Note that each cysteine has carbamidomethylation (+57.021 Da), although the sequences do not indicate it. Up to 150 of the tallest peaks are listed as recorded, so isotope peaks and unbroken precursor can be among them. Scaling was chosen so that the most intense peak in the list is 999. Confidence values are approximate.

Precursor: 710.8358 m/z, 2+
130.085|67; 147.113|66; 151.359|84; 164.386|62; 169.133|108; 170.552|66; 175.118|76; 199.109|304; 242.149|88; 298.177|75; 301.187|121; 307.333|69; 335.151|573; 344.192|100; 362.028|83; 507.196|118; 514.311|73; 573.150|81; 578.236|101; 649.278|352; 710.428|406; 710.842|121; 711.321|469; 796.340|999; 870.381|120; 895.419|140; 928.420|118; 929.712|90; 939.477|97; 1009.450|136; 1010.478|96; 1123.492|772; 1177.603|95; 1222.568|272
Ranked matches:
1) TPVNNVFAAGDCR (confident)
Modifications: only the fixed ones
Monoisotopic mass: 1419.6565 Da
Explained intensity: 61%
Bonds covered: 10 of 12
Protein: glutamate synthase (NADH) (LOC113502498, A0A7E5WIC2)
Interpreted peaks: {"175.118": "y1", "199.109": "b2", "298.177": "b3", "335.151": "y2", "507.196": "y4", "578.236": "y5", "649.278": "y6", "710.842": "p^2", "796.340": "y7", "895.419": "y8", "1009.450": "y9", "1123.492": "y10", "1222.568": "y11"}

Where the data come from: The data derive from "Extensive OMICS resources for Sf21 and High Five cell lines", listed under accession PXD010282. Species listed for the study: Spodoptera frugiperda and Trichoplusia ni. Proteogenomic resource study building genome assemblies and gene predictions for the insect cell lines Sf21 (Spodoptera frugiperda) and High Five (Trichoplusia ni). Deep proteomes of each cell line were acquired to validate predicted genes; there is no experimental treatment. Experimental condition: strain: High Five; material: cells; extract: tryptic peptides, high pH reversed-phase prefractionated; method: MaxQuant Andromeda peak list, HCD FTMS. Digested with trypsin. Peaks come from MaxQuant's processed lists, in which most multiply charged fragments are given as 1+.